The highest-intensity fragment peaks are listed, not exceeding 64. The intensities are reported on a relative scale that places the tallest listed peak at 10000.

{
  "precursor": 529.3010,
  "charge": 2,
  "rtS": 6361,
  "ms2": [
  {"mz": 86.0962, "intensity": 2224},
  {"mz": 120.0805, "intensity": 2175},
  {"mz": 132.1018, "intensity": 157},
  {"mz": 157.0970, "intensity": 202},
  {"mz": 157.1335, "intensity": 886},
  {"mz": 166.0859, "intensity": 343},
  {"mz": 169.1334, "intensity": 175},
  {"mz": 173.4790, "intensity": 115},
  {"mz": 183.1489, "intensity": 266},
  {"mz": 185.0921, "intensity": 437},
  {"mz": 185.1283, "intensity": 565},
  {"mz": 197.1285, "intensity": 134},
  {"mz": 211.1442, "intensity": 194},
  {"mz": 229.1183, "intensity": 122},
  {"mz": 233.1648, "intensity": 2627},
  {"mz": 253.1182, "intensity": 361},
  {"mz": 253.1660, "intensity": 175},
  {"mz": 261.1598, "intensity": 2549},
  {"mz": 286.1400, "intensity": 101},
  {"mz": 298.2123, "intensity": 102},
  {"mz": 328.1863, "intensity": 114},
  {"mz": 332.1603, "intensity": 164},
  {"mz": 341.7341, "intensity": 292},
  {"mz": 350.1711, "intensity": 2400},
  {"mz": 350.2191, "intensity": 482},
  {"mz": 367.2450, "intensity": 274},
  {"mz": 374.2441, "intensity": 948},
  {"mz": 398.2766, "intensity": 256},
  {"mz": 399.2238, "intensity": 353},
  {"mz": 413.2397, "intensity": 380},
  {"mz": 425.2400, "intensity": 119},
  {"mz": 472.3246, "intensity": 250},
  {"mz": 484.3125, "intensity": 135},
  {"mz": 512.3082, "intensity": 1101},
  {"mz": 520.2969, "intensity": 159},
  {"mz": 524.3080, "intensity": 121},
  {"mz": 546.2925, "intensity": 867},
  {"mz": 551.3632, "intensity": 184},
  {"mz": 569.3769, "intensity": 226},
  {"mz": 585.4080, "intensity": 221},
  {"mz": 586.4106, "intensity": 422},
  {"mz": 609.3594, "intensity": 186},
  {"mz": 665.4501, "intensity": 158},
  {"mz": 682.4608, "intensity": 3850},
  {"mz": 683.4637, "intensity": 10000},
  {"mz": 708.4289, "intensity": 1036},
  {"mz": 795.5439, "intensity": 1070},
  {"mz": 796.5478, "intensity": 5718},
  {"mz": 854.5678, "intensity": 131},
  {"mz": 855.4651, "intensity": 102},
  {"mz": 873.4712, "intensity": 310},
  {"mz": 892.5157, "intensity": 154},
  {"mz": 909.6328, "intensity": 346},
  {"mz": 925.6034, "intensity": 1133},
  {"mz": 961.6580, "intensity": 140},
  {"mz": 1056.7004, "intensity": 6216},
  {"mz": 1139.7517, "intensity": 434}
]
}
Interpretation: AIIDVPVPSF
ID confidence: 0.99
Formula: C51H80N10O14 | Calculated monoisotopic mass: 1056.5855 Da | Error: +1.8 ppm | Protein's organism: Homo sapiens | Measured neutral mass: 1056.587 Da | Stretches of unproven order: A1-I2
Peak labels: 86.0962 immonium L/I, 120.0805 immonium F, 157.1335 a2, 166.0859 y1, 185.1283 b2, 253.1182 y2, 298.2123 b3, 328.1863 internal IDV, 332.1603 y3-H2O, 350.1711 y3, 413.2397 b4, 425.2400 internal IDVP, 484.3125 a5, 512.3082 b5, 520.2969 p-H2O^2+, 546.2925 y5, 609.3594 b6, 708.4289 b7, 855.4651 y8-H2O, 873.4712 y8, 892.5157 b9
Apparently also in the isolation window: FLLPLRIAL, charge 2, m/z 528.35; its peaks: 132.1018 y1, 261.1598 b2, 374.2441 b3, 472.3246 y4, 585.4080 y5, 682.4608 y6, 795.5439 y7

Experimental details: The sample was obtained from Homo sapiens. Recorded for this sample: run type: fraction series; strain: SK-N-MC expressing HLA-A*02:01; material: cells; health: Ewing sarcoma; treatment: untreated; extract: HLA class I peptides (bb7.2 immunoprecipitation); fraction: 5. The peptides went into the measurement without being digested by a protease. What were the spectra measured on? Orbitrap Fusion.